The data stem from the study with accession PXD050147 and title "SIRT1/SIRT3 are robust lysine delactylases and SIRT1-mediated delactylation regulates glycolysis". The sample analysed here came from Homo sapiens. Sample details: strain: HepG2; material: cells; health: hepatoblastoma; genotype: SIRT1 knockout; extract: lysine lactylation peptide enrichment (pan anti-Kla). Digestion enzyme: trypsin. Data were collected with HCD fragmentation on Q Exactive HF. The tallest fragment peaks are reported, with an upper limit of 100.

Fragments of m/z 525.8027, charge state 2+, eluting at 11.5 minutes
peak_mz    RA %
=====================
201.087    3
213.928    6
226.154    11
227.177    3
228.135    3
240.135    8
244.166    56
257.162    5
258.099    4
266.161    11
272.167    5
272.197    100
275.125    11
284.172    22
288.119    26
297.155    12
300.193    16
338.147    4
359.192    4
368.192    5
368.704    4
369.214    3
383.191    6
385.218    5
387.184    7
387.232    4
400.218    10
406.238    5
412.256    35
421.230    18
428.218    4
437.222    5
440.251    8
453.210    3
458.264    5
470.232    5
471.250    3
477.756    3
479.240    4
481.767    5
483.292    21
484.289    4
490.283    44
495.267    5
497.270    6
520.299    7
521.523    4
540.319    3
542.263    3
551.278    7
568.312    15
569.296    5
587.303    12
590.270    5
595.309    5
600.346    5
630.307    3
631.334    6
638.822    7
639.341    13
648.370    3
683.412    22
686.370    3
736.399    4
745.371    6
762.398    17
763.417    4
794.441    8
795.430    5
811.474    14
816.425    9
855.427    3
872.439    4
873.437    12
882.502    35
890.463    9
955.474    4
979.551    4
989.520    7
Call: APAQK[Lactyl]APAPK
Confidence: 75%
Measured neutral mass: 1049.591 Da
Fragment matches: 226.154 (y2-18), 240.135 (b3), 244.166 (y2), 297.155 (int. PAQ), 368.192 (b4), 368.704 (b7^2+), 369.214 (int. K[Lactyl]AP), 400.218 (int. AQK[Lactyl]), 406.238 (y7^2+), 412.256 (y4), 440.251 (int. K[Lactyl]APA), 481.767 (y9-17^2+), 483.292 (y5), 490.283 (y9^2+), 497.270 (int. PAQK[Lactyl]), 540.319 (a5), 551.278 (b5-17), 568.312 (b5), 639.341 (b6), 683.412 (y6), 736.399 (b7), 794.441 (y7-17), 811.474 (y7), 882.502 (y8), 979.551 (y9)